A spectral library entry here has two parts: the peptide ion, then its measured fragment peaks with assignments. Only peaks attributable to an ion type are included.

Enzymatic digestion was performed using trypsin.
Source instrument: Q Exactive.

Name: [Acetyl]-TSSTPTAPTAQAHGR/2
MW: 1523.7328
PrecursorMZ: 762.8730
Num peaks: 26
171.113 26 int(TP-CO)
181.097 80 int(TP-H2O)
199.108 67 int(TP)
213.087 132 b2-H2O
232.139 65 y2
252.134 135 int(PTA-H2O)
270.144 36 int(PTA)
300.119 270 b3-H2O
318.128 28 b3
369.197 56 y3
373.172 29 int(SSTP)
401.167 275 b4-H2O
419.175 58 b4
419.222 37 y8++
440.232 20 y4
454.739 32 y9++
553.788 206 y11++
639.329 35 y6
740.380 25 y7
820.404 71 y8-NH3
837.432 684 y8
908.466 129 y9
1009.518 78 y10
1088.540 25 y11-H2O
1089.554 70 y11-NH3
1106.568 999 y11
Confidence: very high, 99%